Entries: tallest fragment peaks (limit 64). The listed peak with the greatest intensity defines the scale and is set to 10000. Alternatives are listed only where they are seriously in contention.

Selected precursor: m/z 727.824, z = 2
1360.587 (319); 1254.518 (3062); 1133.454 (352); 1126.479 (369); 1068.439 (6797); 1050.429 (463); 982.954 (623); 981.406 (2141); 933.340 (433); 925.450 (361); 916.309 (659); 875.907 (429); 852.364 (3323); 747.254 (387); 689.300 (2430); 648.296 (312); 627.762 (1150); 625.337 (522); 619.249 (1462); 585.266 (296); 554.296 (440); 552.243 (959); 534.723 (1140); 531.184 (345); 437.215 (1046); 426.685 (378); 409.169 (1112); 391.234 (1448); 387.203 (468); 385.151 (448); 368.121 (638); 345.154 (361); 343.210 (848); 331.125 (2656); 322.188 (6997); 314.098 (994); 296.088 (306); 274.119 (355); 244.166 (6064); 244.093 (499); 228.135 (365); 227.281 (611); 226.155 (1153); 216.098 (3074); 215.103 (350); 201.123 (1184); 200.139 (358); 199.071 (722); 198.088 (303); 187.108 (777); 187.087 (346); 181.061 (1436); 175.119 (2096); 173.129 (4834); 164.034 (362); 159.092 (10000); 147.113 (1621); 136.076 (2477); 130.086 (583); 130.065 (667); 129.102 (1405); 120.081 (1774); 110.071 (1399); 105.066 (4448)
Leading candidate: SLWSEYHDDFR, probability 0.99
Modifications: none; Elemental formula: C66H87N17O21; Backbone bonds with an ion: 9 of 10; Neutral mass: 1453.633 Da
What each peak is: immonium H 110.071 | immonium F 120.081 | immonium Y 136.076 | immonium W 159.092 | a2 173.129 | y1 175.119 | b2 201.123 | internal WS 274.119 | y2 322.188 | y5(2+) 345.154 | internal HDD 368.121 | b3 387.203 | y6(2+) 426.685 | y3 437.215 | internal YHDD 531.184 | y8(2+) 534.723 | y4 552.243 | b5-H2O 585.266 | y9-NH3(2+) 619.249 | y9(2+) 627.762 | y5 689.300 | y6 852.364 | y7 981.406 | y8-H2O 1050.429 | y8 1068.439 | b9 1133.454 | y9 1254.518

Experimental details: Proteolytic enzyme: trypsin. Fragmentation by HCD.